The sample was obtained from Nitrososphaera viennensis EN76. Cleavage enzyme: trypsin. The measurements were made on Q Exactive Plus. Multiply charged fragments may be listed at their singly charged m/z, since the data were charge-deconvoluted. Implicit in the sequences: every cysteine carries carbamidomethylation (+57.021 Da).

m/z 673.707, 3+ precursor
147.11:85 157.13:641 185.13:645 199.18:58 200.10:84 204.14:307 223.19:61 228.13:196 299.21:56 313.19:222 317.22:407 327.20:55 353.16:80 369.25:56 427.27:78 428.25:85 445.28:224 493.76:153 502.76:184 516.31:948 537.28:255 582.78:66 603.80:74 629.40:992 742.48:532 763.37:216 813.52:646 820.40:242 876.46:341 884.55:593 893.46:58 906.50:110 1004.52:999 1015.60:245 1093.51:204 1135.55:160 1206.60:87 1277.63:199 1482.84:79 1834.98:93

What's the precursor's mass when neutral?
2018.099 Da, where the mass equals 3 times (m/z − 1.00728).

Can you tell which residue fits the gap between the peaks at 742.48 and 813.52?
Observed 71.04, residue mass 71.04, matched to alanine (A).

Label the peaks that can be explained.
y1 (147.11); y2 (204.14); y3 (317.22); y4 (445.28); y5 (516.31); y6 (629.40); y7 (742.48); y8 (813.52); y9 (884.55); y10 (1015.60); y14 (1482.84); y18 (1834.98); b2 (185.13); b6 (537.28); b8 (763.37); b9 (876.46); b10 (1004.52); b10++ (502.76); b11 (1135.55); b12 (1206.60); b12++ (603.80); b13 (1277.63); y3-H2O (299.21); y4-H2O (427.27); y4-NH3 (428.25); b10-H2O++ (493.76); a2 (157.13); internal AQ (200.10); internal LAQ (313.19); internal SGAH (353.16); internal AALL (369.25)

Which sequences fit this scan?
#1 LASGAHPEIQMAALLAQLGK (confidence 0.99)

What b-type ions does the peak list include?
b2, b6, b8, b9, b10, b11, b12 and b13.

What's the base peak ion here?
m/z 1004.52 corresponds to b10, i.e. the first 10 residues (LASGAHPEIQ), charge 1+.

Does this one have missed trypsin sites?
No missed sites.

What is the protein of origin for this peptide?
Replication factor C small subunit (rfcS, A0A060HG31), residues 307 to 326.